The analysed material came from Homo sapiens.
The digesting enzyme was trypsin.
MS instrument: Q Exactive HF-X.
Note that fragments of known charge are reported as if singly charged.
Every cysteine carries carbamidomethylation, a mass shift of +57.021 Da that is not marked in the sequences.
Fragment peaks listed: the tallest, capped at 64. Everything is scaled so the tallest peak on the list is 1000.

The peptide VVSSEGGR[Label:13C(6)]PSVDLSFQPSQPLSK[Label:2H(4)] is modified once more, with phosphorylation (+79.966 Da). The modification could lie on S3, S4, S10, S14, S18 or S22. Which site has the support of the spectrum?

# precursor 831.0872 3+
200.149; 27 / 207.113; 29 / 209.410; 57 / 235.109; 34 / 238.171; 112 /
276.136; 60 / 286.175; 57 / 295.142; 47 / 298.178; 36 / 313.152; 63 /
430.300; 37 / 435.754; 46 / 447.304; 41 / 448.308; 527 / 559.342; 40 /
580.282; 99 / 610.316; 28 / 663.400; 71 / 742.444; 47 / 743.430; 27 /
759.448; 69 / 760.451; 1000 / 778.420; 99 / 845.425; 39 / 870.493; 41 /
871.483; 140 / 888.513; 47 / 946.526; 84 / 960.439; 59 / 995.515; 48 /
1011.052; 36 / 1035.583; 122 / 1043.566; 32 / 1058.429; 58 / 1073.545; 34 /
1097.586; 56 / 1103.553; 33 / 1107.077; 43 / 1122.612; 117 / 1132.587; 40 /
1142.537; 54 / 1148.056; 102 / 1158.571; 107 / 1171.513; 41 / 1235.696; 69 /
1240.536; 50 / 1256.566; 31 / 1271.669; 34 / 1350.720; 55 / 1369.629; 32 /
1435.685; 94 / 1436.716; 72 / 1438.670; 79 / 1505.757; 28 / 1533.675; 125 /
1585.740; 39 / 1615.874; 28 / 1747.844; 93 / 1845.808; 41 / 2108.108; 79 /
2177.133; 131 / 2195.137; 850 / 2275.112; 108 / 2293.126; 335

With the modification at S10, the peptide reads VVSSEGGR[Label:13C(6)]PS[Phospho]VDLSFQPSQPLSK[Label:2H(4)]. Judged by y10 at 1122.612, y11 at 1235.696 and y12 at 1350.720, the fit is to S10 and not to S14. There is a fit between b8 at 778.420 and y18^2 at 995.515 and S10, and none between b8 at 778.420 and y18^2 at 995.515 and S4. The evidence from b3 at 286.175, b8 at 778.420 and y18^2 at 995.515 fits S10 and not S3.

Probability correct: 99%
Ions assigned: [(207.113, "int. SF-CO"), (235.109, "int. SF"), (238.171, "y2"), (276.136, "int. FQ"), (286.175, "b3"), (295.142, "int. QPS-H2O"), (298.178, "int. PLS"), (313.152, "int. QPS"), (430.300, "y4-H2O"), (435.754, "y8-H2O^2"), (448.308, "y4"), (559.342, "y5-NH3"), (663.400, "y6"), (742.444, "y7-H2O"), (743.430, "y7-NH3"), (760.451, "y7"), (778.420, "b8"), (870.493, "y8-H2O"), (871.483, "y8-NH3"), (888.513, "y8"), (946.526, "y18-H3PO4^2"), (995.515, "y18^2"), (1011.052, "y19-H3PO4^2"), (1035.583, "y9"), (1043.566, "b11-H3PO4"), (1103.553, "y20^2"), (1122.612, "y10"), (1235.696, "y11"), (1256.566, "b12"), (1271.669, "b13-H3PO4"), (1350.720, "y12"), (1438.670, "b14-H2O"), (1505.757, "b15-H3PO4"), (1585.740, "b15-H2O"), (1615.874, "y15-H3PO4"), (2108.108, "y20-H3PO4"), (2195.137, "y21-H3PO4"), (2275.112, "y21-H2O"), (2293.126, "y21")]